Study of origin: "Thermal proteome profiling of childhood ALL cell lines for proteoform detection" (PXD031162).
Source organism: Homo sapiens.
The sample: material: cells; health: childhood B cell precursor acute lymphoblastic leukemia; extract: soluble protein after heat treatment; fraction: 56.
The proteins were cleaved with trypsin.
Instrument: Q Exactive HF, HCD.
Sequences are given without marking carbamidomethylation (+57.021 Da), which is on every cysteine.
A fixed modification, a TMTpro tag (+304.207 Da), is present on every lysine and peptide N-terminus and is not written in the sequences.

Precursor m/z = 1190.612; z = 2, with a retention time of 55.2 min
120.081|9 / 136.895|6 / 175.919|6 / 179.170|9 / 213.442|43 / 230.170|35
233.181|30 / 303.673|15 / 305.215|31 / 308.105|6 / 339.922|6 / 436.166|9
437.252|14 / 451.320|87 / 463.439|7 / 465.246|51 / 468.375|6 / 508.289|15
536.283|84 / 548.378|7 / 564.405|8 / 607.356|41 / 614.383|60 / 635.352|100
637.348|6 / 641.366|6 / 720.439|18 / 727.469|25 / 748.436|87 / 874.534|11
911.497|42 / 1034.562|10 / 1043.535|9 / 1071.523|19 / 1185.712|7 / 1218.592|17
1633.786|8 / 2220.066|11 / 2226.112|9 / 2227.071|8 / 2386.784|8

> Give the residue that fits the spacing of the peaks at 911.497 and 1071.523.
They sit 160.026 apart, and that matches cysteine (C) with carbamidomethylation (residue mass 160.031).

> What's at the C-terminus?
K, that is, lysine.

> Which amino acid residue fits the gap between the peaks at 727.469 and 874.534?
The peaks are 147.065 apart, matching phenylalanine (F) with residue mass 147.068.

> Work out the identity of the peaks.
451.32 → y1
614.38 → y2
727.47 → y3
874.53 → y4
1034.56 → y5
465.25 → b1
536.28 → b2
635.35 → b3
748.44 → b4
911.50 → b5
1071.52 → b6
1218.59 → b7
437.25 → a1
508.29 → a2
607.36 → a3
720.44 → a4
1043.54 → a6
308.11 → int(CF)
436.17 → int(CFQ)
120.08 → imm F
305.22 → tag ion

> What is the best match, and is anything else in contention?
CAVLYCFQCFLYK, 0.99